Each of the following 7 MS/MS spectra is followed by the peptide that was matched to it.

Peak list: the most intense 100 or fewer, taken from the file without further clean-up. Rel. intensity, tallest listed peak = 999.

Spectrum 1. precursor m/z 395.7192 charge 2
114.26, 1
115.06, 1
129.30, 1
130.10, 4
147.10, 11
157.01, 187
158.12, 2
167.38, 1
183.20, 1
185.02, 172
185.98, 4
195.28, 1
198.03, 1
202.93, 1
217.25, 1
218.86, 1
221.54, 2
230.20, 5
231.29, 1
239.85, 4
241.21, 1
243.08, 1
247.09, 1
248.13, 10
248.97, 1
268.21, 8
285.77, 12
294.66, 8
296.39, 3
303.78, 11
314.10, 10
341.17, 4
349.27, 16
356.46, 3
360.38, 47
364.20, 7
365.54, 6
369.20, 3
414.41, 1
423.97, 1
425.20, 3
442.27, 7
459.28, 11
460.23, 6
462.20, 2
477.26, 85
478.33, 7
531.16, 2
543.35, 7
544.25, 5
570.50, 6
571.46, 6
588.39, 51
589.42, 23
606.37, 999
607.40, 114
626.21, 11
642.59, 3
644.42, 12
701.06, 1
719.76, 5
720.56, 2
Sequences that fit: {"AIEQTTK": "99%"}
Theoretical neutral mass: 789.4232 Da
Bonds covered: 3 of 6
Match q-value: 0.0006
Protein match: DEAD-box ATP-dependent RNA helicase CshA (cshA, P96614)
Ions assigned:
mz,ion
477.26,y4
606.37,y5
360.38,y6²⁺
185.02,b2
588.39,y5-H2O
157.01,a2
478.33,y4+i
607.40,y5+i

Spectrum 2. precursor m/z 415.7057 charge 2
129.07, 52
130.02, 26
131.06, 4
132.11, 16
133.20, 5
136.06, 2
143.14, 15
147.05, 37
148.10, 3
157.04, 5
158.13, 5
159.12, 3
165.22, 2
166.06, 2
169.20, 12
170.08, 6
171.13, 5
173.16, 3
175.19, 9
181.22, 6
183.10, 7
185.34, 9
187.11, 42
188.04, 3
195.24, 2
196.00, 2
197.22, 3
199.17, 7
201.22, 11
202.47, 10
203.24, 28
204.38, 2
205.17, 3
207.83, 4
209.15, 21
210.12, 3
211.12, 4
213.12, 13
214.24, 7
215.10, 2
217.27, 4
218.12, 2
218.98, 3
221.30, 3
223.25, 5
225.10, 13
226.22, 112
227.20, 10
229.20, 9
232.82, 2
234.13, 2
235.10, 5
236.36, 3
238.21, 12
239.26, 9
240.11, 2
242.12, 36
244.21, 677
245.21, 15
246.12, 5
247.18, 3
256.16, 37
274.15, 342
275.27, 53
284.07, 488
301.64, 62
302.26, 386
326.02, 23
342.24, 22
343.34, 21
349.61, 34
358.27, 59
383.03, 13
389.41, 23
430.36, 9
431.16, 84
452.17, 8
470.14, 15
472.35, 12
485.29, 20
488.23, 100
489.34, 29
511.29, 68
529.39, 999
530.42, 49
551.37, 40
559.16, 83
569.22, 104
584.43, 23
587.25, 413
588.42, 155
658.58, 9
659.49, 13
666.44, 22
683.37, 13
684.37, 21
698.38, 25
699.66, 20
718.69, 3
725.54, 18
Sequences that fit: {"DWEGVPK": "99%"}
Theoretical neutral mass: 829.3970 Da
Bonds covered: 6 of 6
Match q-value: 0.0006
Protein match: Nitrate reductase alpha chain (narG, P42175)
Ions assigned:
mz,ion
147.05,y1
244.21,y2
529.39,y5
358.27,y6²⁺
302.26,b2
431.16,b3
488.23,b4
587.25,b5
684.37,b6
129.07,y1-H2O
226.22,y2-H2O
511.29,y5-H2O
698.38,y6-NH3
284.07,b2-H2O
569.22,b5-H2O
666.44,b6-H2O
274.15,a2
559.16,a5
489.34,b4+i
530.42,y5+i
588.42,b5+i

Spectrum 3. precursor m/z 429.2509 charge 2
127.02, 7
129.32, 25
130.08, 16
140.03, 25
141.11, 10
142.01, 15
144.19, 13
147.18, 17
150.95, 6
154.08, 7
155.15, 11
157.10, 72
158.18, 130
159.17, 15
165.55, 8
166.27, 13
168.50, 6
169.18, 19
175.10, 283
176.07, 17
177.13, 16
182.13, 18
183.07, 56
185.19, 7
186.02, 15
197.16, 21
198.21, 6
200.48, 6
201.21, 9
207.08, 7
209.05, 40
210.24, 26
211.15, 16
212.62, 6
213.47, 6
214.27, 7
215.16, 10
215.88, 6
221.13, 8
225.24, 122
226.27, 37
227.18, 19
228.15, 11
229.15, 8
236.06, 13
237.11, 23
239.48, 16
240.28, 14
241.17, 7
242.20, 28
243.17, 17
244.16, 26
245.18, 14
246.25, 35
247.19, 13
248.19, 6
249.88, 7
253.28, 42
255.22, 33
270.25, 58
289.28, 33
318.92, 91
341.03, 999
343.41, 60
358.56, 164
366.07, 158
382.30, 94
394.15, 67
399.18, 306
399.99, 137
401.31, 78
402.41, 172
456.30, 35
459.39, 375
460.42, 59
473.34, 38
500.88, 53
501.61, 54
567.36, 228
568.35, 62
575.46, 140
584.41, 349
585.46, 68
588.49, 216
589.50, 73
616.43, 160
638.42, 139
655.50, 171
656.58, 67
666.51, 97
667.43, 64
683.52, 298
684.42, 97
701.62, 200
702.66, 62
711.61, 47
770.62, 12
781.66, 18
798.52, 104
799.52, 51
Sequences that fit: {"RIEGQVR": "99%"}
Theoretical neutral mass: 856.4879 Da
Bonds covered: 6 of 6
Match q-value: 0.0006
Protein match: Copper-sensing transcriptional repressor CsoR (csoR, O32222)
Ions assigned:
mz,ion
175.10,y1
402.41,y3
459.39,y4
588.49,y5
701.62,y6
270.25,b2
399.18,b3
456.30,b4
584.41,b5
683.52,b6
158.18,y1-NH3
253.28,b2-NH3
382.30,b3-NH3
567.36,b5-NH3
666.51,b6-NH3
129.32,a1
242.20,a2
655.50,a6
460.42,y4+i
568.35,b5-NH3+i
585.46,b5+i
589.50,y5+i
684.42,b6+i
702.66,y6+i

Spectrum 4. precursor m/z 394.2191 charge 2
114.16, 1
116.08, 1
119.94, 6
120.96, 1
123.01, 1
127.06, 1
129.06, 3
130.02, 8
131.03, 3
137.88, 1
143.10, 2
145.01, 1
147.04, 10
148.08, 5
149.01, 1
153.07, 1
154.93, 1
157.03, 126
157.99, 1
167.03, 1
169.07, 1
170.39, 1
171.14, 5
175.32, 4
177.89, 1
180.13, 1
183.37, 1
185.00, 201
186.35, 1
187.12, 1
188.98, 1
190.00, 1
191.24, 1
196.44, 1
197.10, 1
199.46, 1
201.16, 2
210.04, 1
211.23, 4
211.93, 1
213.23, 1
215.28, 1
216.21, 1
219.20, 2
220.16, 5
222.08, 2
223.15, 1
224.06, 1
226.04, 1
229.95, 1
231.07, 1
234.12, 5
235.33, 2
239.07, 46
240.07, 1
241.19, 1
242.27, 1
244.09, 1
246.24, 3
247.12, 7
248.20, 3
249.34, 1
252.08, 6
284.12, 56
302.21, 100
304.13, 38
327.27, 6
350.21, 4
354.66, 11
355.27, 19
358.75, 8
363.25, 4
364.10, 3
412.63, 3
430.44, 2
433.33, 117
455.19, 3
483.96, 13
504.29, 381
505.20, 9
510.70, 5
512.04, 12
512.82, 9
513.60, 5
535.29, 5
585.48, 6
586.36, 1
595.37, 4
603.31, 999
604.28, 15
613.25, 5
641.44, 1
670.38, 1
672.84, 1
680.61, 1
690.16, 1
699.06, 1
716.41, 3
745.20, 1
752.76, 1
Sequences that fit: {"AIVAEER": "98%"}
Theoretical neutral mass: 786.4236 Da
Bonds covered: 4 of 6
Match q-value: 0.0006
Protein match: Lon protease 1 (lon1, P37945)
Ions assigned:
mz,ion
304.13,y2
433.33,y3
504.29,y4
603.31,y5
302.21,y5²⁺
185.00,b2
284.12,b3
157.03,a2 or y1-H2O
505.20,y4+i
604.28,y5+i

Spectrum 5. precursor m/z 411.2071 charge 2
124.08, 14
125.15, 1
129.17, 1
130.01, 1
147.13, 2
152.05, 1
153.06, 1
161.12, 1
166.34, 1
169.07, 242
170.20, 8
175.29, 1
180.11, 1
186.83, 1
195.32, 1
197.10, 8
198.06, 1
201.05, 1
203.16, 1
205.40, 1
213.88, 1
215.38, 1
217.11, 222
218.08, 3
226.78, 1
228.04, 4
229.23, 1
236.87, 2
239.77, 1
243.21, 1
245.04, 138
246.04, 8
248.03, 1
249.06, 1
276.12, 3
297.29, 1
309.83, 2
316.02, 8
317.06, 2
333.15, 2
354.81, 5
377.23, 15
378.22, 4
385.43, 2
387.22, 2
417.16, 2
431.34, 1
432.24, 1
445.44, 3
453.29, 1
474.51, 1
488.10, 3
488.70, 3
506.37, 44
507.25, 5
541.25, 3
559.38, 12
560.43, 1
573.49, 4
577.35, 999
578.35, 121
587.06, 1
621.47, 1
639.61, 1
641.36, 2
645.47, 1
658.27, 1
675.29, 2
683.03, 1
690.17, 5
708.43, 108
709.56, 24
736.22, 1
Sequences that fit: {"LMAETEK": "99%"}
Theoretical neutral mass: 820.4001 Da
Bonds covered: 3 of 6
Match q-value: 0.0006
Protein match: DNA topoisomerase 4 subunit A (parC, Q45066)
Ions assigned:
mz,ion
506.37,y4
577.35,y5
708.43,y6
245.04,b2
217.11,a2
507.25,y4+i
578.35,y5+i
709.56,y6+i

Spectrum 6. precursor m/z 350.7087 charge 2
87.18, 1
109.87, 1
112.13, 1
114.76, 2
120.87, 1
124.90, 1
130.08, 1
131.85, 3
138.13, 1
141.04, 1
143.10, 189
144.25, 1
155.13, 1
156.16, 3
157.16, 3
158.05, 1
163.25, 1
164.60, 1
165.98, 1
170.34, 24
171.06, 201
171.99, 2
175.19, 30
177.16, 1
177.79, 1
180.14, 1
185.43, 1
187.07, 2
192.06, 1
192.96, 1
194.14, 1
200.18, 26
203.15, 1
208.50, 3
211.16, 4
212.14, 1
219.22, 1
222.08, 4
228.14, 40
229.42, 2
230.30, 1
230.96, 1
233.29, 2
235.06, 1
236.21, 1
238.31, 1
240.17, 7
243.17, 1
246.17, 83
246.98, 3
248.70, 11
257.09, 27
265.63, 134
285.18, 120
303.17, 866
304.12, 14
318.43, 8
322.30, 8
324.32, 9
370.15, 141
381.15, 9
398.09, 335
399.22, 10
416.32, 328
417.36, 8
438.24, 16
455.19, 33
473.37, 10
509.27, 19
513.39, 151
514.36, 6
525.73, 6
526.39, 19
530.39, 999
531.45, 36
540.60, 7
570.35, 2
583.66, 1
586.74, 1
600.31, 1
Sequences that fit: {"GLNIGAR": "99%"}
Theoretical neutral mass: 699.4028 Da
Bonds covered: 5 of 6
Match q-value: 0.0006
Protein match: Probable dual-specificity RNA methyltransferase RlmN (rlmN, O34617)
Ions assigned:
mz,ion
175.19,y1
246.17,y2
303.17,y3
416.32,y4
530.39,y5
265.63,y5²⁺
171.06,b2
285.18,b3
398.09,b4
455.19,b5
228.14,y2-H2O
513.39,y5-NH3
143.10,a2
257.09,a3
399.22,b4+i
417.36,y4+i
514.36,y5-NH3+i
531.45,y5+i

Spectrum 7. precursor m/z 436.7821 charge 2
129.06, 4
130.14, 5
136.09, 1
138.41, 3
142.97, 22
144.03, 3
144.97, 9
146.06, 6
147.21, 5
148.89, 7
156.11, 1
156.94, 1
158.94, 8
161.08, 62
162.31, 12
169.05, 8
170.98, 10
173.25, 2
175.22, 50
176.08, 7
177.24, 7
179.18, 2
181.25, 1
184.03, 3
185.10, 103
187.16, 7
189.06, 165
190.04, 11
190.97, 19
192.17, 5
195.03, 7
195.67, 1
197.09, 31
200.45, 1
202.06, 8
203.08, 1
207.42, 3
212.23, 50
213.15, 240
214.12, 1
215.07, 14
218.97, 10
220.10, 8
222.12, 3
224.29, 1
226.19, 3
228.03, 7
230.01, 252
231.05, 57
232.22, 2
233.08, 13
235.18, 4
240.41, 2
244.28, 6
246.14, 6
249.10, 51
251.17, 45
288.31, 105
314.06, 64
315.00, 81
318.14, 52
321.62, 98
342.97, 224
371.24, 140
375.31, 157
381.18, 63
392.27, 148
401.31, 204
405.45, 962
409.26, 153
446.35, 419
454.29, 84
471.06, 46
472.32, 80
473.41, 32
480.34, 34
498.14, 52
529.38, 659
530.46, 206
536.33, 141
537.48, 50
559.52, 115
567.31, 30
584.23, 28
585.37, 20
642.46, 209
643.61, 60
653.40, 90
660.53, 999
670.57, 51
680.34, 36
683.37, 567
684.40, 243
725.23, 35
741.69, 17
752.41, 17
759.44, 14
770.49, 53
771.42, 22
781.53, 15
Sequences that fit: {"LVTIASLR": "99%"}
Theoretical neutral mass: 871.5491 Da
Bonds covered: 6 of 7
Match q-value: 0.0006
Protein match: DNA repair protein RecN (recN, P17894)
Ions assigned:
mz,ion
175.22,y1
288.31,y2
375.31,y3
446.35,y4
559.52,y5
660.53,y6
213.15,b2
642.46,y6-H2O
480.34,b5-H2O
185.10,a2
670.57,a7
643.61,y6-H2O+i

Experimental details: The sample analysed here came from Bacillus subtilis subsp. subtilis str. 168. Conditions of this sample: strain: 168; material: cells; medium: LB; extract: anti-FLAG affinity pull-down, in-gel tryptic digest. Enzymatic digestion was performed using trypsin. Measured on Q Exactive Plus. Fragment tolerance: 0.5 m/z.